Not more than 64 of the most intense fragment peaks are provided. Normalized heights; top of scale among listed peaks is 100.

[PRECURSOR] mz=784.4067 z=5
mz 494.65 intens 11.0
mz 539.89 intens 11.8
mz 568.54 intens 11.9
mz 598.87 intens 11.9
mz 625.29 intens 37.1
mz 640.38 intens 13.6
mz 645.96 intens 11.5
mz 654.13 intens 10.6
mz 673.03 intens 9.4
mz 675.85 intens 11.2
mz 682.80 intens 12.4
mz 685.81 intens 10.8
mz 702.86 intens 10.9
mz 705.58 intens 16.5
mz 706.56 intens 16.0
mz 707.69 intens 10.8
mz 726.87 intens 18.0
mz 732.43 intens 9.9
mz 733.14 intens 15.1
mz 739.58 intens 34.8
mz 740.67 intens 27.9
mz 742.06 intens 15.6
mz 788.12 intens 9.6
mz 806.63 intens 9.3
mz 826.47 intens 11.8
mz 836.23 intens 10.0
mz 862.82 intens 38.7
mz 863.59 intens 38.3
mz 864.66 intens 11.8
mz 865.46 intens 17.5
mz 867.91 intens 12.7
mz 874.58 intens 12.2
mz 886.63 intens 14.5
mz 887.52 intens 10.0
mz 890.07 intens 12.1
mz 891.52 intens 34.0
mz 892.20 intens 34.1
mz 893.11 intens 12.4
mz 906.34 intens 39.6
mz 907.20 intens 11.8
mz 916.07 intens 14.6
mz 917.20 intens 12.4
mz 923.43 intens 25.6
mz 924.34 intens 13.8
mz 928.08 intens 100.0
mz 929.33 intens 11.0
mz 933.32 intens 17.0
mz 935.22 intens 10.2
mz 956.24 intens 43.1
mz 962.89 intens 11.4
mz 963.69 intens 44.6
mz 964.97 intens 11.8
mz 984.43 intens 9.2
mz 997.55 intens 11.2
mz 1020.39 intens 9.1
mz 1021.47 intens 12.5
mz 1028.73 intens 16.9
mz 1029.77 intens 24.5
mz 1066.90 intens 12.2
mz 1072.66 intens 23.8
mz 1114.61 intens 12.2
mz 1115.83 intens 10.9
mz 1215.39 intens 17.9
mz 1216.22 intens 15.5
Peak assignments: [(906.34, "y16++"), (862.82, "y15++"), (739.58, "y13++"), (1028.73, "y18++"), (705.58, "b6"), (568.54, "b5 or y10++"), (997.55, "b19++")]
Candidate sequences:
1) VLKQVHPDTGISSKAMGIMNSFVNDIFERIAGEASR (prob. 0.90)
Modifications: none; Elemental formula: C170H277N49O53S2; Calculated monoisotopic mass: 3916.9928 Da; Bonds covered: 6 of 35; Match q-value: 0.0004; Precursor neutral mass: 3916.997 Da; Residues the ladder does not order: V1-H6, P7-I18, F22-V23, N24-R36

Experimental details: Taxon: Homo sapiens. Conditions of this sample: material: cancer cells. Protease: trypsin. The spectra come from LTQ Orbitrap Velos, and fragmentation was by CID. Fragment m/z values are accurate only to about 0.5.